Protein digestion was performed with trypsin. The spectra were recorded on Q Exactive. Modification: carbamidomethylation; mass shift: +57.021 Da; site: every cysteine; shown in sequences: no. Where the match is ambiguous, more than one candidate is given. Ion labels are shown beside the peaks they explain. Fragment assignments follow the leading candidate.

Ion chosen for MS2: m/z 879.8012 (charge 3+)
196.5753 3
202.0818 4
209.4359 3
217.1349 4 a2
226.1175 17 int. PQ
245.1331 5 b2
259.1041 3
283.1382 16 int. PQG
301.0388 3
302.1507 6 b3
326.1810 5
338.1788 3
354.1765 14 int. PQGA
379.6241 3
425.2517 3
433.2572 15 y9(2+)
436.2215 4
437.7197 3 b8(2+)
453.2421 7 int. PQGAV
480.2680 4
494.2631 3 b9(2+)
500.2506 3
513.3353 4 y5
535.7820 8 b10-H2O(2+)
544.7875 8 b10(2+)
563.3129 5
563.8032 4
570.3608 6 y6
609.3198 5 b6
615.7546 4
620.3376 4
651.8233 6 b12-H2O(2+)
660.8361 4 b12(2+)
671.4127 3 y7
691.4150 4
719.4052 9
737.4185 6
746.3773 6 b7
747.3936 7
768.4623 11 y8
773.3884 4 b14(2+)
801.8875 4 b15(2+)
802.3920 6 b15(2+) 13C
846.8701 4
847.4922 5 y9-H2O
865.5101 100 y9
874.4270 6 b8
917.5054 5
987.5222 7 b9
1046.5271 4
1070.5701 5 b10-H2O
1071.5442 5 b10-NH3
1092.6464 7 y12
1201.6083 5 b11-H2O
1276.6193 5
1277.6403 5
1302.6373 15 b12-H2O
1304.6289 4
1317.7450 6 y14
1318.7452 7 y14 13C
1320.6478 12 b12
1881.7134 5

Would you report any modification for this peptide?
No, none.

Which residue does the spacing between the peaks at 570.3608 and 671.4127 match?
Measured gap 101.0519 versus residue mass 101.0477: a match to threonine (T).

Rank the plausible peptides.
MLGLHGHQLTMTPQGAVPPTGPLGVK
Probability correct: 0.99
Alternative assignments: none

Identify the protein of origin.
Iron-sulfur cluster carrier protein (NITMOv2_0339, A0A0K2G844), residues 90 to 115.

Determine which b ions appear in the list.
b2, b3, b6, b7, b8, b9, b10, b12, b14 and b15.

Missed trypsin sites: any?
No site was missed.

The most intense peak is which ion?
Peak at m/z 865.5101, assigned y9: the last 9 residues (PPTGPLGVK), charge 1+.